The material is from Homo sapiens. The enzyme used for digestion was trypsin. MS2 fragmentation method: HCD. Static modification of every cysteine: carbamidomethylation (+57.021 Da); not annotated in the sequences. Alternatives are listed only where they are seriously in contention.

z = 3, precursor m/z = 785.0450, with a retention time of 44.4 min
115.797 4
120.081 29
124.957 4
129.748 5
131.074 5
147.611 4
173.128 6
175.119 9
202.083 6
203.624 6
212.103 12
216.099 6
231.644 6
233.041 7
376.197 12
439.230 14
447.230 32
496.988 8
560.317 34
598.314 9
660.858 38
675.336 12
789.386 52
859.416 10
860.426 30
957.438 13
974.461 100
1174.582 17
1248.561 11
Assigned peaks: 175.119 -> y1 +R | 376.197 -> y3 +NS | 447.230 -> y4 +A | 560.317 -> y5 +L | 675.336 -> y6 +D | 789.386 -> y7 +N | 860.426 -> y8 +A | 974.461 -> y9 +N | 1174.582 -> y11 +SL | 439.230 -> b5 | 957.438 -> y9-NH3 | 1248.561 -> b12-H2O | 202.083 -> int(NS) | 212.103 -> int(PN) | 216.099 -> int(SQ) | 120.081 -> F immonium
Top hit: VGPNATYNFSQSLNANDLANSR, probability 90%
Mods: none | Cleavages seen: 10 of 21 | Protein match: Melanoma-associated antigen D1 (MAGED1, Q9Y5V3) | Residues the ladder does not order: V1-A5, T6-Q11, S12-L13, N20-S21